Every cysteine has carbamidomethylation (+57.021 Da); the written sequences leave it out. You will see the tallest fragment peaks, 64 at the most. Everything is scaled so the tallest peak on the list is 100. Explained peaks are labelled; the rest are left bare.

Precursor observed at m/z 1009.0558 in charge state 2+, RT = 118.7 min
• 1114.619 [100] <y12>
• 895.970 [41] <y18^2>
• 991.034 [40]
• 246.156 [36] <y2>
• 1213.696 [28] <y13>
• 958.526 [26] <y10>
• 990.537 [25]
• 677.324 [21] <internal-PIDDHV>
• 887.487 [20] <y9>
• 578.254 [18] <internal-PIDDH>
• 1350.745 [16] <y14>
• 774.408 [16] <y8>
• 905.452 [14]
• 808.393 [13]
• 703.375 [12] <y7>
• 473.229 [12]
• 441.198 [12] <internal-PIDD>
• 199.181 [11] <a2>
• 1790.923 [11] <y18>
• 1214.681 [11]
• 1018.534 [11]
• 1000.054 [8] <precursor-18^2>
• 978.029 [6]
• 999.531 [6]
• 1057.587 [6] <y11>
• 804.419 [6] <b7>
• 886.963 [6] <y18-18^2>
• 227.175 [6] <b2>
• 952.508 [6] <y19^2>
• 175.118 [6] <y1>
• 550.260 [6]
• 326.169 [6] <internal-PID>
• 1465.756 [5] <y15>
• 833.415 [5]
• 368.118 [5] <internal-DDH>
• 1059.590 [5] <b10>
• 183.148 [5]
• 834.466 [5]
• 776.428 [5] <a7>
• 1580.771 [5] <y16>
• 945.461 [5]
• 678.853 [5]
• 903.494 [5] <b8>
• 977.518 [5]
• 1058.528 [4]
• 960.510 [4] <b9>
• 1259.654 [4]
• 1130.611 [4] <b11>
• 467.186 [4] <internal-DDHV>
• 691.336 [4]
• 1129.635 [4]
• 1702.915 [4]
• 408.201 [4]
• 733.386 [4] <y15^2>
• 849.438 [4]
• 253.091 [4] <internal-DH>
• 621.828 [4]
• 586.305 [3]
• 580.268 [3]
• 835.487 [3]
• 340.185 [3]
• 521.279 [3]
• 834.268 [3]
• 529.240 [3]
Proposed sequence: ILPIDDHVGVAIAGLTADAR
Estimated confidence: 99%
Other contenders: none in contention
Mods: none
Formula: C89H149N25O28
Intensity explained: 67%
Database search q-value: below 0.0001
Precursor neutral mass: 2016.097 Da
Stretches of unproven order: P3-I4, G14-D18

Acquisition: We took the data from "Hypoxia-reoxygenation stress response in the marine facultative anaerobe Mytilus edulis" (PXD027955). The analysed material came from Mytilus edulis. Peptides were produced with trypsin as the protease. Instrument of acquisition: Q Exactive.